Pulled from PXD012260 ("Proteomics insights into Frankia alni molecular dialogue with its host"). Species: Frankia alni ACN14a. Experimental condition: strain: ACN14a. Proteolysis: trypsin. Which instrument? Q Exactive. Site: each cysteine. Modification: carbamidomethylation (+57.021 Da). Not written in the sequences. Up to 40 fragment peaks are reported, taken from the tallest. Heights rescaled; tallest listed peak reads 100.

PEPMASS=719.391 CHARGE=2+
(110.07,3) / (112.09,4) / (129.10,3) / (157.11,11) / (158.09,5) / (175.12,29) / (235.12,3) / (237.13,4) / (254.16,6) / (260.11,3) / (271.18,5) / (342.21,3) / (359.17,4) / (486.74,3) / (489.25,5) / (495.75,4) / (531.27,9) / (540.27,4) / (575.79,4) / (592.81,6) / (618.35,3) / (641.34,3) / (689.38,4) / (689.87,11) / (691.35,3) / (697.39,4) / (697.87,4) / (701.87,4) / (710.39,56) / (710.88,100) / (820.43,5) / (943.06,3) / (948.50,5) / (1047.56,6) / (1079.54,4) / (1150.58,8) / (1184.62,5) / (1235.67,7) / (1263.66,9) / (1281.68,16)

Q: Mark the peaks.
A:
175.12 → y1+
948.50 → y9+
1047.56 → y10+
1184.62 → y11+
592.81 → y11++
1281.68 → y12+
641.34 → y12++
254.16 → b2+
618.35 → b5+
689.38 → b6+
820.43 → b7+
1079.54 → b10+
540.27 → b10++
1150.58 → b11+
575.79 → b11++
1263.66 → b12+
157.11 → y1-H2O+
158.09 → y1-NH3+
271.18 → y2-NH3+
342.21 → y3-NH3+
237.13 → b2-NH3+
495.75 → b9-H2O++
531.27 → b10-H2O++
1235.67 → a12+
710.39 → p-H2O++
710.88 → p-NH3++
235.12 → int(PH)
110.07 → imm(H)
112.09 → imm(R-NH3)

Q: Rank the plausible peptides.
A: RPHVQAMTSAALR (prob. 0.99)